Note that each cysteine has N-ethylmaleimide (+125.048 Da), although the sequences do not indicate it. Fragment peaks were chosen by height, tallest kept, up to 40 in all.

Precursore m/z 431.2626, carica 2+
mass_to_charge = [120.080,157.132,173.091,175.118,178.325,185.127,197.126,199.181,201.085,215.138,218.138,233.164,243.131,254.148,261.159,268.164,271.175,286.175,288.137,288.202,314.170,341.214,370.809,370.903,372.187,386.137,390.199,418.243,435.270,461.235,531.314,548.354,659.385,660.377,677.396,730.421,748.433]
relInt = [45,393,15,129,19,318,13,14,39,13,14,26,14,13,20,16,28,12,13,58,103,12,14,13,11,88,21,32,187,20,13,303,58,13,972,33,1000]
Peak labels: y6 at 748.433, y5 at 677.396, a2 at 157.132, b2 at 185.127, y4 at 548.354, y3 at 435.270, y1 at 175.118, b3 at 314.170, y2 at 288.202, y5-H2O at 659.385, imm(F) at 120.080, int. AE at 201.085, y6-H2O at 730.421, y3-NH3 at 418.243, y2-NH3 at 271.175, int. LF-CO at 233.164, int. ELF at 390.199, int. AELF at 461.235, int. LF at 261.159, int. AE-CO at 173.091, int. EL at 243.131, int. EL-CO at 215.138, a3 at 286.175
Top candidate: IAELFIR [99%]
Precursor mass error: -1.6 ppm; Backbone bonds with an ion: 6 of 6; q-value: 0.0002; Order taken from the database: none

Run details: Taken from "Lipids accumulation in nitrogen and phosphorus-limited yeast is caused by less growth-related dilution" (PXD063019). The study covers Yarrowia lipolytica and Rhodotorula toruloides. Recorded for this sample: strain: IFO0880; material: cells; method: label-free data-dependent acquisition, Orbitrap Fusion Lumos. Cleavage enzyme: trypsin. Fragmentation by HCD.